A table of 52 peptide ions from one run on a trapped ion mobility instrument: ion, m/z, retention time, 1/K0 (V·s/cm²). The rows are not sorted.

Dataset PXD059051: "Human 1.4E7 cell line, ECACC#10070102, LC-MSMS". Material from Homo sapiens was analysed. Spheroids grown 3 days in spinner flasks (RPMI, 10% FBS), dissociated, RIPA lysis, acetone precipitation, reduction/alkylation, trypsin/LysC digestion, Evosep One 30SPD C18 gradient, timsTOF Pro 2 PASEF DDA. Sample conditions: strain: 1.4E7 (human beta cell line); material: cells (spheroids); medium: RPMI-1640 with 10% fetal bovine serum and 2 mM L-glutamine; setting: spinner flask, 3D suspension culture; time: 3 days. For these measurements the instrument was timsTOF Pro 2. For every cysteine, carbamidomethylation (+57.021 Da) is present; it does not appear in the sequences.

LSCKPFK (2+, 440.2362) RT 7.9 min; 1/K0 = 0.803
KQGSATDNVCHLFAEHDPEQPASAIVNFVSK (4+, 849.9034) RT 33.3 min; 1/K0 = 1.041
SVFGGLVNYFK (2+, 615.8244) RT 38.7 min; 1/K0 = 0.933
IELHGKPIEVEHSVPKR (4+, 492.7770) RT 11.9 min; 1/K0 = 0.789
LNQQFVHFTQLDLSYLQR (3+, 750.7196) RT 37.0 min; 1/K0 = 0.992
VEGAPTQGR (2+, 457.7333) RT 5.5 min; 1/K0 = 0.767
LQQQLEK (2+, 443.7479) RT 6.9 min; 1/K0 = 0.806
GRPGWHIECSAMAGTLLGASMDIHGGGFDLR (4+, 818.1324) RT 36.4 min; 1/K0 = 1.098
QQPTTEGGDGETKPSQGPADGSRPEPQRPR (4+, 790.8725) RT 7.0 min; 1/K0 = 0.959
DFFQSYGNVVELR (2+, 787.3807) RT 36.7 min; 1/K0 = 1.034
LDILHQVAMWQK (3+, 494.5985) RT 35.0 min; 1/K0 = 0.765
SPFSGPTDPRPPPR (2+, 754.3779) RT 13.9 min; 1/K0 = 0.994
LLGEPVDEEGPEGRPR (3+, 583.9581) RT 16.1 min; 1/K0 = 0.847
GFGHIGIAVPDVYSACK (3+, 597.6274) RT 31.2 min; 1/K0 = 0.825
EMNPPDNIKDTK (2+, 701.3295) RT 9.8 min; 1/K0 = 0.972
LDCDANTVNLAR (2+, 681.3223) RT 15.8 min; 1/K0 = 0.948
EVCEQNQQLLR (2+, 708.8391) RT 14.1 min; 1/K0 = 0.943
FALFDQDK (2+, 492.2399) RT 27.8 min; 1/K0 = 0.816
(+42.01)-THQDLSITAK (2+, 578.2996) RT 14.4 min; 1/K0 = 0.893
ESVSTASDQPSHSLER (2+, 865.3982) RT 8.9 min; 1/K0 = 1.079
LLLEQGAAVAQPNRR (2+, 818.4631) RT 18.4 min; 1/K0 = 1.139
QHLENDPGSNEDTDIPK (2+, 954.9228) RT 11.1 min; 1/K0 = 1.106
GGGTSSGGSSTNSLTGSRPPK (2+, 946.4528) RT 7.3 min; 1/K0 = 1.192
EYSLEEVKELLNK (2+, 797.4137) RT 34.6 min; 1/K0 = 1.070
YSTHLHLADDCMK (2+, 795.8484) RT 14.1 min; 1/K0 = 1.034
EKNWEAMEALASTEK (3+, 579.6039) RT 26.1 min; 1/K0 = 0.828
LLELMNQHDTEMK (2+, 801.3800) RT 22.8 min; 1/K0 = 1.085
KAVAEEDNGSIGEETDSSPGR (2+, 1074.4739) RT 9.4 min; 1/K0 = 1.173
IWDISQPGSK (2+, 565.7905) RT 22.2 min; 1/K0 = 0.863
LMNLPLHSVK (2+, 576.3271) RT 22.4 min; 1/K0 = 0.967
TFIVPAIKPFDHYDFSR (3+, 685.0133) RT 34.3 min; 1/K0 = 0.937
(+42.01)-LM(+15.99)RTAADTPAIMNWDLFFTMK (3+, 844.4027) RT 30.3 min; 1/K0 = 1.047
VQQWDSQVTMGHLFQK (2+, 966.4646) RT 30.4 min; 1/K0 = 1.202
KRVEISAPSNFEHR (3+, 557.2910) RT 11.2 min; 1/K0 = 0.851
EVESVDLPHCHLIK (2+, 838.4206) RT 19.3 min; 1/K0 = 1.097
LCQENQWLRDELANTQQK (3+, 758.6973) RT 27.7 min; 1/K0 = 0.968
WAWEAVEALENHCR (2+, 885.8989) RT 34.4 min; 1/K0 = 1.168
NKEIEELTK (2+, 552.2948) RT 10.4 min; 1/K0 = 0.863
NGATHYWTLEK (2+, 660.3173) RT 17.1 min; 1/K0 = 0.950
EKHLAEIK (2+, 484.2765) RT 5.6 min; 1/K0 = 0.824
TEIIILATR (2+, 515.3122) RT 29.3 min; 1/K0 = 0.876
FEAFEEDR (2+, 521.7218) RT 17.0 min; 1/K0 = 0.835
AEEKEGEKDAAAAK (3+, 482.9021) RT 4.1 min; 1/K0 = 0.757
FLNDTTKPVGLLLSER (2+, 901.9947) RT 32.3 min; 1/K0 = 1.144
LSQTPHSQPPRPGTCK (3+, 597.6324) RT 6.0 min; 1/K0 = 0.858
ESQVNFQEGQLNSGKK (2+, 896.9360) RT 13.0 min; 1/K0 = 1.103
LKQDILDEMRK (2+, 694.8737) RT 17.7 min; 1/K0 = 0.979
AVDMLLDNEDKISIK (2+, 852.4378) RT 29.5 min; 1/K0 = 1.125
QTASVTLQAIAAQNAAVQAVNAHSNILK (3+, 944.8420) RT 36.0 min; 1/K0 = 1.177
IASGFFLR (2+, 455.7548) RT 29.6 min; 1/K0 = 0.785
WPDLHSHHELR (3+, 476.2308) RT 13.5 min; 1/K0 = 0.758
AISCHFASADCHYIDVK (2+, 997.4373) RT 19.2 min; 1/K0 = 1.205